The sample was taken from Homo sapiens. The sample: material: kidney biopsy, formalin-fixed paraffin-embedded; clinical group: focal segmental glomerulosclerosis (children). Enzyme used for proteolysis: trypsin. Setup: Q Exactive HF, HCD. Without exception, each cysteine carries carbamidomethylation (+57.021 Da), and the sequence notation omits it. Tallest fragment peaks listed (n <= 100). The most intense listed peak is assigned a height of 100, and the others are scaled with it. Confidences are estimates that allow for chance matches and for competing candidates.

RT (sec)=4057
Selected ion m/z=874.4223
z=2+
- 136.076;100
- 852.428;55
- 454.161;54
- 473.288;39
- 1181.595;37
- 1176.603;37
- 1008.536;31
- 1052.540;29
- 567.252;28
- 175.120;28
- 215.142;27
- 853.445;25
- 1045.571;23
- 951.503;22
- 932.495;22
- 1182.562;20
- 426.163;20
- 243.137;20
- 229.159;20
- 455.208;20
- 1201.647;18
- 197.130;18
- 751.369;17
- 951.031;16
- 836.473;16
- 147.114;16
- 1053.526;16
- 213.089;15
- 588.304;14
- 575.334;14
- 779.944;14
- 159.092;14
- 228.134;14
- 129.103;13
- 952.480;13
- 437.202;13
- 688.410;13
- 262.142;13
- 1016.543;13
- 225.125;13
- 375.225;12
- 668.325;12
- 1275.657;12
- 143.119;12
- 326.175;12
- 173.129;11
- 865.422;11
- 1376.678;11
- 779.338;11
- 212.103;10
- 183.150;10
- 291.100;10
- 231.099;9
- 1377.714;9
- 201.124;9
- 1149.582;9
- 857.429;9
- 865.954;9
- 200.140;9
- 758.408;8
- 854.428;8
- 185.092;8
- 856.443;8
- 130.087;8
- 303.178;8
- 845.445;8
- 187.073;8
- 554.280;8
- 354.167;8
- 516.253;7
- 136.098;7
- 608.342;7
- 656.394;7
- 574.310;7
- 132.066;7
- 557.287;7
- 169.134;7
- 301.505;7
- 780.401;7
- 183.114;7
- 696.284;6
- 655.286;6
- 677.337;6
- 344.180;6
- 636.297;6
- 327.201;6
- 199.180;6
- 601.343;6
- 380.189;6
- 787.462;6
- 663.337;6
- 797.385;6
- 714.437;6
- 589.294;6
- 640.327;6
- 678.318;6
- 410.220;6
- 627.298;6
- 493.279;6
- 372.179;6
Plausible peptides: {"[+27.9949]-FDYIETVTYDGIQR": "good"}
Mods: formylation on the N-terminus
Elemental formula: C79H114N18O27
Precursor mass error: +11.4 ppm
From protein: Low-density lipoprotein receptor-related protein 2 (LRP2, P98164)
Protein's organism: Homo sapiens
Measured neutral mass: 1746.830 Da
Marked peaks:
* 136.076 = immonium Y
* 175.120 = y1
* 291.100 = b2
* 303.178 = y2
* 426.163 = a3
* 454.161 = b3
* 473.288 = y4
* 567.252 = b4
* 588.304 = y5
* 696.284 = b5
* 751.369 = y6
* 779.338 = b6-H2O
* 852.428 = y7
* 865.422 = p-H2O 2+
* 951.503 = y8
* 1052.540 = y9
* 1181.595 = y10